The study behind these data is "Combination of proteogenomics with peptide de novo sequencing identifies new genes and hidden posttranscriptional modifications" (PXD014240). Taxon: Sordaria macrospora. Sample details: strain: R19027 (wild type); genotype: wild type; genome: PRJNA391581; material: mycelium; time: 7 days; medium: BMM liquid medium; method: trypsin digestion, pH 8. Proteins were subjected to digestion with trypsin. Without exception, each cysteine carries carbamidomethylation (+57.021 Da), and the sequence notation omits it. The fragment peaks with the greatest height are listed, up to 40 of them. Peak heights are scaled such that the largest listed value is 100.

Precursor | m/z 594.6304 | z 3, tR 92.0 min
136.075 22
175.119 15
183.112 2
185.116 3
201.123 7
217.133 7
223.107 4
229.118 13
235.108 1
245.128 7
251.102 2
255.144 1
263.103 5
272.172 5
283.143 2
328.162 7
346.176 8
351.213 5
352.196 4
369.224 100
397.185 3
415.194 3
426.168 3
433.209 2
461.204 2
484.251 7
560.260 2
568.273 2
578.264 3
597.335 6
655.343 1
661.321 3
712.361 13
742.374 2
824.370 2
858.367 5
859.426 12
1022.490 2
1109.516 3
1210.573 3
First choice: IDVPFTSYFDLDPPR
Confidence: 99%
Matched intensity: 90% | From protein: RNA helicase (SMACR_04342, A0A8S9A3V3)
Assigned peaks:
136.075 22 Imm-Y
175.119 15 y1
183.112 2 none
185.116 3 y3^2
201.123 7 a2
217.133 7 internal-PF-CO
223.107 4 internal-SY-CO
229.118 13 b2
235.108 1 internal-FD-CO
245.128 7 internal-PF
251.102 2 internal-SY
255.144 1 y2-NH3
263.103 5 internal-FD
272.172 5 y2
283.143 2 none
328.162 7 internal-PFT-H2O
346.176 8 internal-PFT
351.213 5 y3-H2O
352.196 4 y3-NH3
369.224 100 y3
397.185 3 none
415.194 3 none
426.168 3 internal-YFD
433.209 2 internal-PFTS
461.204 2 none
484.251 7 y4
560.260 2 none
568.273 2 none
578.264 3 none
597.335 6 y5
655.343 1 b6-H2O
661.321 3 none
712.361 13 y6
742.374 2 b7-H2O
824.370 2 none
858.367 5 none
859.426 12 y7
1022.490 2 y8
1109.516 3 y9
1210.573 3 y10